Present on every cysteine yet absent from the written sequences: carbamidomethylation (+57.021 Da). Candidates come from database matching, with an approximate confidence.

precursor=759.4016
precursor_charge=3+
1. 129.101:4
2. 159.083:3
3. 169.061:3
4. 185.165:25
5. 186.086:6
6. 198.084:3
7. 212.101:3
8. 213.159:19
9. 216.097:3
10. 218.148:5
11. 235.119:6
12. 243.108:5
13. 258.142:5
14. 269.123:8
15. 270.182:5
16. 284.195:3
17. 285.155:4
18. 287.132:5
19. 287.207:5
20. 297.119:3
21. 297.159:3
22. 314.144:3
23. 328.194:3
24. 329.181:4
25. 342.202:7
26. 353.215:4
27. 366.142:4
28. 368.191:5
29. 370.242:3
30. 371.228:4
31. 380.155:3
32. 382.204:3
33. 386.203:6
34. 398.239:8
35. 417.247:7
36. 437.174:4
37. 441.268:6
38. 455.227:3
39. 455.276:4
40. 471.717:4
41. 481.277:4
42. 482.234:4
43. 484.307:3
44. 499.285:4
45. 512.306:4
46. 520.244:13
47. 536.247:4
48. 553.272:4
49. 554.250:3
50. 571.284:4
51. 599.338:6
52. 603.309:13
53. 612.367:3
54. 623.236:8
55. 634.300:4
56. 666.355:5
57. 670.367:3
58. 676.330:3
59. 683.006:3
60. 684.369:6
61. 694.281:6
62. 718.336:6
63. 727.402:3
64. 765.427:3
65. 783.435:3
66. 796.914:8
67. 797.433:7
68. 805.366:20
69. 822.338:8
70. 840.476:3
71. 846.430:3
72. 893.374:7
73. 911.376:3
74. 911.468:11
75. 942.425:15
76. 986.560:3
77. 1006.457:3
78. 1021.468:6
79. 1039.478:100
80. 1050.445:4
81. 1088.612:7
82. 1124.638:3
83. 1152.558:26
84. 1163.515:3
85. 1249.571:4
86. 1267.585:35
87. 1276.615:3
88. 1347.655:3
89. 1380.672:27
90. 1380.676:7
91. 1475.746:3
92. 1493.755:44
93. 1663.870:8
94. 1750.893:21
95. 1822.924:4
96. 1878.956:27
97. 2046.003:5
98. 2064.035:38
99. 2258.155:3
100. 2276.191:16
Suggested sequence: LVGQGASAVLLDLPHSDGEAQAK (firm, 99%)
Mods: none | Calculated mass: 2275.1808 Da | Error: +0.9 ppm | Cleavages seen: 18 of 22 | From protein: 3-hydroxyacyl-CoA dehydrogenase type-2 (HSD17B10, A0A8D1WB63) | Location: 62-84 | Organism: Sus scrofa | Order not fixed by the main ion series: L1-V2, G18-E19, A20-Q21, A22-K23
Explained peaks: 129.101 y1-H2O, 185.165 a2, 186.086 int. GQ, 213.159 b2, 216.097 int. GAS, 218.148 y2, 235.119 int. PH, 243.108 int. GQG, 270.182 b3, 284.195 int. AVL, 285.155 int. VGQ, 287.132 int. GASA, 314.144 int. GQGA, 329.181 y3-NH3, 342.202 int. LLD, 370.242 a4, 371.228 int. SAVL, 398.239 b4, 417.247 y4, 437.174 int. PHSD, 441.268 int. VLLD, 471.717 y9++, 520.244 y10++, 603.309 y6, 634.300 y12++, 666.355 b8-H2O, 684.369 b8, 718.336 y7, 727.402 b15-H2O++, 765.427 b9-H2O, 783.435 b9, 796.914 y15++, 805.366 y8, 911.468 y18++, 942.425 y9, 1021.468 y10-H2O, 1039.478 y10, 1124.638 b12, 1152.558 y11, 1249.571 y12-H2O, 1267.585 y12, 1380.676 y13, 1475.746 y14-H2O, 1493.755 y14, 1663.870 y16, 1750.893 y17, 1878.956 y19, 2046.003 y21-H2O, 2064.035 y21, 2276.191 precursor

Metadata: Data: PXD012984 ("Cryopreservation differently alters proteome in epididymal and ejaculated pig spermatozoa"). The analysed material came from Sus scrofa domesticus. The study compares the proteome of fresh and frozen-thawed boar spermatozoa taken from the cauda epididymis and from the ejaculate of the same boars, which differ in how well they survive freezing. Four sperm sources (fresh and frozen-thawed, epididymal and ejaculated) were quantified by SWATH with three technical replicates each. Sample conditions: material: spermatozoa. Protease used: trypsin. MS/MS acquired on TripleTOF 5600.